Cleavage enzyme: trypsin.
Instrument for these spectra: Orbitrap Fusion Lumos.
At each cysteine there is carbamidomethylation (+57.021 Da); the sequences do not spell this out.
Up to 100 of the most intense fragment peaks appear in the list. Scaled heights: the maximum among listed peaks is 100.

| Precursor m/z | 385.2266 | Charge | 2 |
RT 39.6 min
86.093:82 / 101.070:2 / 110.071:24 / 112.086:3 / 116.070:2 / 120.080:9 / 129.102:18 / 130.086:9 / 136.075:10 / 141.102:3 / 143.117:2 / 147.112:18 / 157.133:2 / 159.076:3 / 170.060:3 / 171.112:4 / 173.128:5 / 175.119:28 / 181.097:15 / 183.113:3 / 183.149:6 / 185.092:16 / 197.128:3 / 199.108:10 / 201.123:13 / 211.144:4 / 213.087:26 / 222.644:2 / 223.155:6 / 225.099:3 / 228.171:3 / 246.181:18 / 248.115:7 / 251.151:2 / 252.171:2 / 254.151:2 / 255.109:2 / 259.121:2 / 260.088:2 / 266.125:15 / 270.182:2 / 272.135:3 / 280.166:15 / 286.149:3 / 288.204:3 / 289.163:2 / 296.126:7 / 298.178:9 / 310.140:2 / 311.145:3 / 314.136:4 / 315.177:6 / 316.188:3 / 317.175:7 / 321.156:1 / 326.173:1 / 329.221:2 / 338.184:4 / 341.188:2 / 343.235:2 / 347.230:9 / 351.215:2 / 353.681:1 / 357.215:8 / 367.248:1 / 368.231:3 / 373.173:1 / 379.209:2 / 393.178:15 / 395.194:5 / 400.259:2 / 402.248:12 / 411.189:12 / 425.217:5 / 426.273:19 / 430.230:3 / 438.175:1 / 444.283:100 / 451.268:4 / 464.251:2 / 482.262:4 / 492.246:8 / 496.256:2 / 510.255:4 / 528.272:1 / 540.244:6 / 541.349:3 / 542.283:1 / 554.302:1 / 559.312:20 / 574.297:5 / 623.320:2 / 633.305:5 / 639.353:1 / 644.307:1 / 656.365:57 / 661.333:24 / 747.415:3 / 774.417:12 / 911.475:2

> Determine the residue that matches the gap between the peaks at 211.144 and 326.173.
Taking the difference yields 115.029, in agreement with aspartate (D), residue mass 115.027.

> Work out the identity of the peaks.
147.112 = y1 +K; 246.181 = y2 +V; 347.230 = y3 +T; 444.283 = y4 +P; 222.644 = y4++; 559.312 = y5 +D; 656.365 = y6 +P; 211.144 = b2 +IP; 326.173 = b3 +D; 129.102 = y1-H2O; 130.086 = y1-NH3; 228.171 = y2-H2O; 329.221 = y3-H2O; 426.273 = y4-H2O; 542.283 = y5-NH3; 183.149 = a2; 298.178 = a3; 296.126 = internal DPT-H2O; 310.140 = internal PDP; 314.136 = internal DPT; 411.189 = internal PDPT; 510.255 = internal PDPTV

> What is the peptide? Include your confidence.
IPDPTVK
Chance of being right: 0.99
Probable second peptide in the scan: IGAHISGDINR, 3+, precursor 384.88. Ions: 171.112 = b2; 175.119 = y1; 289.163 = y2; 379.209 = b4; 402.248 = y3; 574.297 = y5; 661.333 = y6; 774.417 = y7; 911.475 = y8